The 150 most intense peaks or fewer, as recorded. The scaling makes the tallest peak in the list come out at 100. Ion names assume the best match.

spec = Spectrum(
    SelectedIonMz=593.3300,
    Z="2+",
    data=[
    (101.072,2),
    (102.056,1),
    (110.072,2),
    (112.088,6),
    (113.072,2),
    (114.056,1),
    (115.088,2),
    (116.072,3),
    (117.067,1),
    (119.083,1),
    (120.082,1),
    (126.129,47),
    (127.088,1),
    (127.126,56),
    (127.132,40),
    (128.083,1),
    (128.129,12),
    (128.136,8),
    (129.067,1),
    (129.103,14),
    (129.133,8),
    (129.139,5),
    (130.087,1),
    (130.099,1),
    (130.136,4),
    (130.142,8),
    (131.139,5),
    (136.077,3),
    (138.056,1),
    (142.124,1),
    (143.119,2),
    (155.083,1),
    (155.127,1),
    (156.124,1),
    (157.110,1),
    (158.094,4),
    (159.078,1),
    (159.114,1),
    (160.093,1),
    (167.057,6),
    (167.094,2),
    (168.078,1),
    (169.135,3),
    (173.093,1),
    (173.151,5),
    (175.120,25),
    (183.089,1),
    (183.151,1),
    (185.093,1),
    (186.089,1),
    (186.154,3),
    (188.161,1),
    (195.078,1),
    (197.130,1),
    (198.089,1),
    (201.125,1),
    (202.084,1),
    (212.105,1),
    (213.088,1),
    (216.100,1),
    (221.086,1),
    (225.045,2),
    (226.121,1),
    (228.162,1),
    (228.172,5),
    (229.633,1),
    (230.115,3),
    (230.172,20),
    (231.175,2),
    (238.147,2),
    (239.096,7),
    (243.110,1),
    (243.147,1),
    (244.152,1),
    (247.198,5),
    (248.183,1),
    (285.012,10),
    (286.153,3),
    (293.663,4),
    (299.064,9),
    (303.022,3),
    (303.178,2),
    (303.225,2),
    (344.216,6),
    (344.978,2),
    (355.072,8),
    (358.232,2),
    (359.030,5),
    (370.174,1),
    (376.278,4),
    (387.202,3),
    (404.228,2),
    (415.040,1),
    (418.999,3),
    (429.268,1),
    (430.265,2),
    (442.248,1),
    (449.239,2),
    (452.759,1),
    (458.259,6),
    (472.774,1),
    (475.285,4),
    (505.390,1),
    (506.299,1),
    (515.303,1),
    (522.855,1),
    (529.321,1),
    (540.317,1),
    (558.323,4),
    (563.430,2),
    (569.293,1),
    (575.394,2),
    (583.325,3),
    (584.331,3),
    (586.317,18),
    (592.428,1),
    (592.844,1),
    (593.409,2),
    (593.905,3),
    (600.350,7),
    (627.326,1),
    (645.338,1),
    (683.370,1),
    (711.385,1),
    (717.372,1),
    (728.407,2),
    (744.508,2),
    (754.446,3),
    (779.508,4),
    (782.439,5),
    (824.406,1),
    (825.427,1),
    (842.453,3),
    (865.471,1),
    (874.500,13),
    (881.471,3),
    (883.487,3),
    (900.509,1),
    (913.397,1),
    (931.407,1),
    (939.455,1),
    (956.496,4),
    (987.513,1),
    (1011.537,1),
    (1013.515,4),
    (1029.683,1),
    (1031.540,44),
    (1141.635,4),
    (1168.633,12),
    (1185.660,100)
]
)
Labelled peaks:
175.120 → y1 +R
303.178 → y2 +Q
404.228 → y3 +T
600.350 → y5 +PV
728.407 → y6 +Q
842.453 → y7 +N
344.216 → b1 +[TMT6plex]-N
458.259 → b2 +N
586.317 → b3 +Q
683.370 → b4 +P
782.439 → b5 +V
883.487 → b6 +T
1011.537 → b7 +Q
157.110 → y1-H2O
158.094 → y1-NH3
286.153 → y2-NH3
387.202 → y3-NH3
243.147 → y4-H2O++
583.325 → y5-NH3
711.385 → y6-NH3
825.427 → y7-NH3
569.293 → b3-NH3
865.471 → b6-H2O
430.265 → a2
558.323 → a3
754.446 → a5
584.331 → precursor-H2O++
1185.660 → precursor
101.072 → Q immonium
112.088 → R-NH3 immonium
230.172 → tag ion
126.129 → reporter ion
127.126 → reporter ion
127.132 → reporter ion
128.129 → reporter ion
128.136 → reporter ion
129.133 → reporter ion
129.139 → reporter ion
130.136 → reporter ion
130.142 → reporter ion
131.139 → reporter ion
231.175 → tag ion iso1
Proposed sequence: [TMT6plex]-NNQPVTQR
ID confidence: 0.99
PTMs: a TMT 6/10/11-plex tag on the N-terminus
Calculated mass: 1184.6465 Da
Precursor mass error: -0.9 ppm
Taxon: Cupriavidus necator
Precursor neutral mass: 1184.645 Da
Order taken from the database: none

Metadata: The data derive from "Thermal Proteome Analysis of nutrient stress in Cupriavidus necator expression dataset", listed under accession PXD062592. The sample material stems from Cupriavidus necator H16. The enzyme used for digestion was trypsin. Instrument | Q Exactive. Note that fragments of known charge are reported as if singly charged.